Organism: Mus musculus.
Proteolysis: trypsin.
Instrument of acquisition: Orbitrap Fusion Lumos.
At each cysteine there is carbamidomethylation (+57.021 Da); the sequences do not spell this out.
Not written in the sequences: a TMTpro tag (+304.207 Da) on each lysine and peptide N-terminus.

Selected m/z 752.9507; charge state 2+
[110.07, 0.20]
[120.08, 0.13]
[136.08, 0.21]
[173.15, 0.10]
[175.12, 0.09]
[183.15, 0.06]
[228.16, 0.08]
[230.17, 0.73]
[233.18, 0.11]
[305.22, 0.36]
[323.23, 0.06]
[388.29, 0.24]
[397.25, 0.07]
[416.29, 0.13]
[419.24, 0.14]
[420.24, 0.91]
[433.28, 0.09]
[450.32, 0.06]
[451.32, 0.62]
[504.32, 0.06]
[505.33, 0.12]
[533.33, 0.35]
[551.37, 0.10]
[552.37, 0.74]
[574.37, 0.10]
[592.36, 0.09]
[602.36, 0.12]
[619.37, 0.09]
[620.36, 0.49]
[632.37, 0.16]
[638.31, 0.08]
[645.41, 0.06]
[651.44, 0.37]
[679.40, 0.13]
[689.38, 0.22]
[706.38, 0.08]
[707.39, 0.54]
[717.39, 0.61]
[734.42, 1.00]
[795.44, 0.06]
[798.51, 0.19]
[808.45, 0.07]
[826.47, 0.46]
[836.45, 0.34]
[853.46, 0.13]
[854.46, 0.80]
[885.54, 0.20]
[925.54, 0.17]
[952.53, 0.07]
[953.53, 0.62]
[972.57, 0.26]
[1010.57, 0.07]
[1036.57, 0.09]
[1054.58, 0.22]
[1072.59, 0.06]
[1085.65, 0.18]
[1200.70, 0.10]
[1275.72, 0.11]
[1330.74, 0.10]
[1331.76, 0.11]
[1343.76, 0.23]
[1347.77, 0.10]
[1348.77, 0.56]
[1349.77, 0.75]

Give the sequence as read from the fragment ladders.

The precursor is at m/z 752.9507, its charge is 2+, and its neutral mass is 1503.887 Da.

Reading from the C-terminal end, the y series starts at water plus a proton (19.018):
y1 451.32: +432.30 = K(+304.21)
y2 552.37: +101.05 = T
y3 651.44: +99.07 = V
y4 798.51: +147.07 = F
y5 885.54: +87.03 = S
y6 972.57: +87.03 = S
y7 1085.65: +113.08 = L/I
Step from the final y ion to the whole peptide (MH+): 419.24 = D with the terminal +304.21

The b ions, taken from the N-terminus, build up from a proton (1.007):
b1 420.24: +419.23 = D with the terminal +304.21
b2 533.33: +113.09 = L/I
b3 620.36: +87.03 = S
b4 707.39: +87.03 = S
b5 854.46: +147.07 = F
b6 953.53: +99.07 = V
b7 1054.58: +101.05 = T
Delta mass, final b ion to full peptide (MH+ minus water): 432.30 = K(+304.21)

The spectrum matches DLSSFVTK, whose calculated mass is 1503.879 Da. Caveat: nothing in these steps tells L from I.

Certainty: very strong, 99%
Fragment matches: 451.32: y1; 552.37: y2; 651.44: y3; 798.51: y4; 885.54: y5; 972.57: y6; 1085.65: y7; 420.24: b1; 533.33: b2; 620.36: b3; 707.39: b4; 854.46: b5; 953.53: b6; 1054.58: b7; 689.38: b4-H2O; 836.45: b5-H2O; 1036.57: b7-H2O; 505.33: a2; 592.36: a3; 679.40: a4; 826.47: a5; 925.54: a6; 120.08: imm(F); 305.22: cleaved tag